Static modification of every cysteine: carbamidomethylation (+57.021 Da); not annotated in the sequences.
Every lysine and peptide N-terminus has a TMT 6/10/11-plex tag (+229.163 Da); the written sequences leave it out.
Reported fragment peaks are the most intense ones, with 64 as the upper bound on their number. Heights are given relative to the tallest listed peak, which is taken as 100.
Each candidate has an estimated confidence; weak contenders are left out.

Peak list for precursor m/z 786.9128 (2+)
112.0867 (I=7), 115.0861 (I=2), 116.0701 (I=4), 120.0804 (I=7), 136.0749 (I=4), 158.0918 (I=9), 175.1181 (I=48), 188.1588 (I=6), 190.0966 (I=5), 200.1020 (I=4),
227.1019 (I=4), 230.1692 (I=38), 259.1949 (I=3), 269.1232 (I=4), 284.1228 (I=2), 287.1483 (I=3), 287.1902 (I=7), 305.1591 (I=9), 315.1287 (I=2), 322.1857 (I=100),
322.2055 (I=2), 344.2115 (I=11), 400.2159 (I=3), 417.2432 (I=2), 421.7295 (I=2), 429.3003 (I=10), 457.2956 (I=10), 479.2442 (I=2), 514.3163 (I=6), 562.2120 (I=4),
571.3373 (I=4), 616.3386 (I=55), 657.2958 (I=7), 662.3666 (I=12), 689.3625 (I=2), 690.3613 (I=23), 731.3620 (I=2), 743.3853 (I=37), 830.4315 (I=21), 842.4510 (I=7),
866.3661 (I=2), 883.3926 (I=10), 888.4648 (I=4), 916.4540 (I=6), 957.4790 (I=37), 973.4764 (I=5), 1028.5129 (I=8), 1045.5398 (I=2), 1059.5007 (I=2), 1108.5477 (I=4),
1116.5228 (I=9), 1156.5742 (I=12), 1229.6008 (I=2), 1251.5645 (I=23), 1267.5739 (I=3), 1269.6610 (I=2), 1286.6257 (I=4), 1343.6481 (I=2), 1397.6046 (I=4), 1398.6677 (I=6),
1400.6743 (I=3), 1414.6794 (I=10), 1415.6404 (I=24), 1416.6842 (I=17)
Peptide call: GGLGGGDVDAQLER, probability 0.99
Mods: only the fixed ones
Elemental formula: C62[13C]4H110N19[15N]O24
Matched intensity: 52%
Cleavages seen: 12 of 13
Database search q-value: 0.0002
Source protein: non-specific serine/threonine protein kinase (CHLRE_13g567550v5, A0A2K3CZH9)
Residues: 505-518
Protein's organism: Chlamydomonas reinhardtii
Annotated peaks:
112.0867 imm. R-NH3
158.0918 y1-NH3
175.1181 y1
200.1020 int(AQ)
230.1692 whole tag
259.1949 a1
287.1902 b1
315.1287 int(DAQ)
344.2115 b2
400.2159 y3-NH3
417.2432 y3
429.3003 a3
457.2956 b3
514.3163 b4
571.3373 b5
616.3386 y5
731.3620 y6
743.3853 b7
830.4315 y7
842.4510 b8
957.4790 b9
1028.5129 b10
1059.5007 y10
1116.5228 y11
1156.5742 b11
1229.6008 y12
1269.6610 b12
1286.6257 y13

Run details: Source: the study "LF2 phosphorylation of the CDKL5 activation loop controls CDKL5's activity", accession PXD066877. Species: Chlamydomonas reinhardtii. Conditions of this sample: method: TMT 6-plex, Q Exactive Plus. Proteins were subjected to digestion with trypsin. Fragmentation was done with HCD.